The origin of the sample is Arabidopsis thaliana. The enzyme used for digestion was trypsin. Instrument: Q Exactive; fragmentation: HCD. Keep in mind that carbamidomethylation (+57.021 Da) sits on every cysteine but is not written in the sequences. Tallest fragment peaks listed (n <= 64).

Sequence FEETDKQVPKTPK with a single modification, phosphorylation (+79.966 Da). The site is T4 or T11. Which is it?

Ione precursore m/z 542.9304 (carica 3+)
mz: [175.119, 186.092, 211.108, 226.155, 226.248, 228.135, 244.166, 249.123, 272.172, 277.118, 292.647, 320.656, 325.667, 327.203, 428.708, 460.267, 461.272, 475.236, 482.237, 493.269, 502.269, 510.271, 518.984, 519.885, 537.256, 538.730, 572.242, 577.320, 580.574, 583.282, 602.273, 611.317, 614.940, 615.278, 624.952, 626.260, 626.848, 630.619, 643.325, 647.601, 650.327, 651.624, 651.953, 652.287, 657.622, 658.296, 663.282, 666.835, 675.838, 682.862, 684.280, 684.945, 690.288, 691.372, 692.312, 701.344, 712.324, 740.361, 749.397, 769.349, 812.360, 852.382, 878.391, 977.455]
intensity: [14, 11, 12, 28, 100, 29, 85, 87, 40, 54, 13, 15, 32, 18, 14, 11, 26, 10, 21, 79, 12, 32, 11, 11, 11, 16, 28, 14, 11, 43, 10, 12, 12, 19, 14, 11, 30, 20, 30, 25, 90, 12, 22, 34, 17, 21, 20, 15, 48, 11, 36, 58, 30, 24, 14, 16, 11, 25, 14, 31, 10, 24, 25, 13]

Modification site T11, peptide FEETDKQVPKT[Phospho]PK. ion(s): y5²⁺ at 325.667, y5 at 650.327 and b7 at 878.391 | fits: T11 | does not fit: T4.

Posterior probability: 99%
Identified fragments: 650.327 = y5, 249.123 = a2, 244.166 = y2, 277.118 = b2, 675.838 = y11²⁺, 510.271 = precursor-H3PO4³⁺, 325.667 = y5²⁺, 626.848 = y11-H3PO4²⁺, 643.325 = b11-H3PO4²⁺, 226.155 = y2-H2O, 740.361 = y12²⁺, 878.391 = b7, 691.372 = y12-H3PO4²⁺, 327.203 = y3-H3PO4, 666.835 = y11-H2O²⁺, 749.397 = y6, 692.312 = b11²⁺, 977.455 = b8, 611.317 = y10²⁺, 537.256 = precursor-NH3³⁺